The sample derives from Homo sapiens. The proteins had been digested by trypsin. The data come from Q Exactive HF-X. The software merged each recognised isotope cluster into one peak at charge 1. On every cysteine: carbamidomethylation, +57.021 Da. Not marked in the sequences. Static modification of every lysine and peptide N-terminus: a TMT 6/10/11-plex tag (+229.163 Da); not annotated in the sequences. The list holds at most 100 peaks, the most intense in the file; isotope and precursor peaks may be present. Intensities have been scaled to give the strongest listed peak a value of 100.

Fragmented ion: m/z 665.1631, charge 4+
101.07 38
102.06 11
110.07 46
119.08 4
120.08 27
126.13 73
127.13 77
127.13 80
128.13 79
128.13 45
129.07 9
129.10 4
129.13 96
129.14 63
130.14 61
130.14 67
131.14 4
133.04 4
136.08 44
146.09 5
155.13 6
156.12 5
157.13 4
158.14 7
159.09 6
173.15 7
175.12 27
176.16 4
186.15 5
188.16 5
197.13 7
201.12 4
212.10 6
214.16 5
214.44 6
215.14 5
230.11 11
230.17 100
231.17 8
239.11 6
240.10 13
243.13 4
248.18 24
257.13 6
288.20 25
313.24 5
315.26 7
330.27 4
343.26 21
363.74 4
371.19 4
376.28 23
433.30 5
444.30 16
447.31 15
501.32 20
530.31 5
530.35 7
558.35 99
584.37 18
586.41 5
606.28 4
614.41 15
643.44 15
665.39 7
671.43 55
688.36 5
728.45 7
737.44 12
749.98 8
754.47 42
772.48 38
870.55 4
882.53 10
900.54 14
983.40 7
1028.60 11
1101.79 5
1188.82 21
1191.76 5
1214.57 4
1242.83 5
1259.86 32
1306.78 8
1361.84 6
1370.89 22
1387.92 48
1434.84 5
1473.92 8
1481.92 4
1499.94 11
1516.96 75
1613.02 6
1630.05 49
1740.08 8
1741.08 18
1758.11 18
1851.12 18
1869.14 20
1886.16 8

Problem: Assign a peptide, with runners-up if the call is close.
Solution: ITNLTQQLEQASIVKKR
Confidence: 99%

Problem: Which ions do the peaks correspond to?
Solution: 101.07 (imm(Q)), 102.06 (imm(E)), 126.13 (reporter ion), 127.13 (reporter ion), 127.13 (reporter ion), 128.13 (reporter ion), 128.13 (reporter ion), 129.13 (reporter ion), 129.14 (reporter ion), 130.14 (reporter ion), 130.14 (reporter ion), 131.14 (reporter ion), 175.12 (y1), 197.13 (internal LT-18), 201.12 (internal SI), 212.10 (internal TQ-18), 215.14 (internal LT), 230.11 (internal TQ), 230.17 (cleaved tag), 231.17 (cleaved tag iso1), 243.13 (internal LE), 257.13 (internal QQ), 315.26 (a1), 343.26 (b1), 371.19 (internal QLE), 444.30 (b2), 530.35 (a3), 558.35 (b3), 643.44 (a4), 671.43 (b4), 749.98 (y9-18^2), 754.47 (b5-18), 772.48 (b5), 870.55 (y11-18^2), 882.53 (b6-18), 900.54 (b6), 1028.60 (b7), 1101.79 (y5), 1188.82 (y6), 1242.83 (y7-17), 1259.86 (y7), 1370.89 (y8-17), 1387.92 (y8), 1499.94 (y9-17), 1516.96 (y9), 1613.02 (y10-17), 1630.05 (y10), 1740.08 (y11-18), 1741.08 (y11-17), 1758.11 (y11), 1869.14 (y12-17), 1886.16 (y12)

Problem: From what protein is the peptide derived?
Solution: Desmoplakin (DSP, P15924), residues 1612 to 1628.

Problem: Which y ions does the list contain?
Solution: y1, y5, y6, y7, y8, y9, y10, y11 and y12.